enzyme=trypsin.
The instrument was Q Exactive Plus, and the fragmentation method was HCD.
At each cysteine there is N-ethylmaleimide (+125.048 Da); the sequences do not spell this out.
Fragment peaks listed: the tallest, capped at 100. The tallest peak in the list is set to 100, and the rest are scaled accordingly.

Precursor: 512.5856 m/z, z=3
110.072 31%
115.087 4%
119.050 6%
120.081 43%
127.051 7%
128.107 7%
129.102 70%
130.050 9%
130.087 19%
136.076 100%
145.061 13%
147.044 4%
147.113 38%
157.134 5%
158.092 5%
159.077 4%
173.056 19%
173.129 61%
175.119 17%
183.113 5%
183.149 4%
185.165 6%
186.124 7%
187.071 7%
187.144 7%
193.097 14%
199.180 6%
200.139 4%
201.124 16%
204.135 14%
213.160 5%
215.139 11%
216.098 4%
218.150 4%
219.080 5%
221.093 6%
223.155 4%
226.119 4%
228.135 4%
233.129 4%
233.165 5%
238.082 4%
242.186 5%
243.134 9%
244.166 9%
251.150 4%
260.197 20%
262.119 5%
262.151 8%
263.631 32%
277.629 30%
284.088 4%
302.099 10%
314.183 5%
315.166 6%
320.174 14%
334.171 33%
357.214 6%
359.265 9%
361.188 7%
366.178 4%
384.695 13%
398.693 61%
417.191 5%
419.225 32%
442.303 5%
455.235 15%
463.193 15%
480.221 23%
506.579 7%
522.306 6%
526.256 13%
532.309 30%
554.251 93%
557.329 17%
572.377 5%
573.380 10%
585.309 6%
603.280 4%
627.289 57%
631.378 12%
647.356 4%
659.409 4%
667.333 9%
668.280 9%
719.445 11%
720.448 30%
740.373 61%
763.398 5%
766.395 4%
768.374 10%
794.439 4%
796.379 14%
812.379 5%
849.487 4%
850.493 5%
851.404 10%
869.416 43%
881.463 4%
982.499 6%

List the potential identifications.
  MREHLELFW(diox)SR, 90%

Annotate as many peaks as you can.
110.072 Imm-H
120.081 Imm-F
158.092 y1-NH3+
175.119 y1+
262.151 y2+
277.629 b4++
334.171 b5++
398.693 b6++
417.191 b3+
455.235 b7++
463.193 y3-NH3+
480.221 y3+
506.579 precursor-H2O+++
526.256 a4+
554.251 b4+
627.289 y4+
667.333 b5+
740.373 y5+
768.374 precursor++
796.379 b6+
851.404 y6-H2O+
869.416 y6+
982.499 y7+

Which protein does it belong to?
Clathrin heavy chain (Chc, P29742), residues 1333 to 1343.

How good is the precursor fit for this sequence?
theoretical_mz=512.5856; error=-0.1 ppm.

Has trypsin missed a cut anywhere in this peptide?
Missed sites: 1, after R2.

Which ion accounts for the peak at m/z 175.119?
Assignment for m/z 175.119: y1+, i.e. the last residue (R), charge 1+.